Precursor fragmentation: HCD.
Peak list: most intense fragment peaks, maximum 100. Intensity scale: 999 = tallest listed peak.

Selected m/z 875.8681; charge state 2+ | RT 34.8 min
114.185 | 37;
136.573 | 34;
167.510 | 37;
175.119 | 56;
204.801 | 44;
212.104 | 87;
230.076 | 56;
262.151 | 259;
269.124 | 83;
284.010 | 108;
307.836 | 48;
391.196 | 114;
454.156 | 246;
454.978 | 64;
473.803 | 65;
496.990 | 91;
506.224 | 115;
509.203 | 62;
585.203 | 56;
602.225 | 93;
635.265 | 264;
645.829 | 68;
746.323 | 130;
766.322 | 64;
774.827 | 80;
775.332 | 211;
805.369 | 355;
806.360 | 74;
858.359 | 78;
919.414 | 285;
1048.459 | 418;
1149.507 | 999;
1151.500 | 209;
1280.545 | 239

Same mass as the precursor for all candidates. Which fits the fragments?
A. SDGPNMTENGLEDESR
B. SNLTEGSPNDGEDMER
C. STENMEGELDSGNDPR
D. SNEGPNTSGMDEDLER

The answer is SDGPNMTENGLEDESR, option A. Counting the matched b and y ions gives 13 for A, 2 for B, 1 for C and 2 for D.

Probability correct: 0.99
Matched peaks:
y1 175.119
y2 262.151
y3 391.196
y4 506.224
y5 635.265
y7 805.369
y8 919.414
y9 1048.459
y10 1149.507
y11 1280.545
y13++ 746.323
y14++ 774.827
b6 602.225
y14-NH3++ 766.322
b5-NH3 454.156
b6-NH3 585.203
internal-PN 212.104
internal-GPN 269.124